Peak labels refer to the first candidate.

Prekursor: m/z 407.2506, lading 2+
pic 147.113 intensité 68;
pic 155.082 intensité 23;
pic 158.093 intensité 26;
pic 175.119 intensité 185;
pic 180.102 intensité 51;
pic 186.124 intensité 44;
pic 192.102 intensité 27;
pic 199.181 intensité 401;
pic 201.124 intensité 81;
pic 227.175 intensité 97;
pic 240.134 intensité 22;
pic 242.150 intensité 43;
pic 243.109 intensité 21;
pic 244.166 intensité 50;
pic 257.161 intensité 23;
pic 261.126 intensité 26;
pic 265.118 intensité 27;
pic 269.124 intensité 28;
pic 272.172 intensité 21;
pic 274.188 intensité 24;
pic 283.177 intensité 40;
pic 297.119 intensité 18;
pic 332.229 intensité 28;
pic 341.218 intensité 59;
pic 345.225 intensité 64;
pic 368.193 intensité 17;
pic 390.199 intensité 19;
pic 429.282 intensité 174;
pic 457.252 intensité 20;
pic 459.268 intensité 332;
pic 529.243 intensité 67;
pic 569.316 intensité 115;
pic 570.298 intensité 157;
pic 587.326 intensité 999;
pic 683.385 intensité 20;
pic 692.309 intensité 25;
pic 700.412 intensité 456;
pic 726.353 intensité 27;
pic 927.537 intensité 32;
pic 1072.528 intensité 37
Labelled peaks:
  175.119 y1 +R
  274.188 y2 +V
  345.225 y3 +A
  459.268 y4 +N
  587.326 y5 +Q
  700.412 y6 +L
  227.175 b2 +IL
  158.093 y1-NH3
  257.161 y2-NH3
  570.298 y5-NH3
  683.385 y6-NH3
  199.181 a2
  242.150 internal LQ
  243.109 internal QN
What it could be:
1) ILQNAVR - secure, 99%
Modifications: none | Precursor mass error: -0.2 ppm | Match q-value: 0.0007 | Species: Mus musculus | Neutral mass: 812.487 Da

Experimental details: The sample was prepared from Mus musculus. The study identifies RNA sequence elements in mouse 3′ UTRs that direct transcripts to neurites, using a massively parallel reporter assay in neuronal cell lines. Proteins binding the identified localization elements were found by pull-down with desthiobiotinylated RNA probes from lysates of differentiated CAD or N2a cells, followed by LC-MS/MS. Sample conditions: material: RNA pull-down eluate from differentiated neuronal cell lysate; extract: desthiobiotinylated RNA affinity purification. The proteins underwent trypsin digestion. The instrument used was Q Exactive HF. These are deconvoluted peaks, so an ion of higher charge, the precursor included, can appear at its 1+ m/z.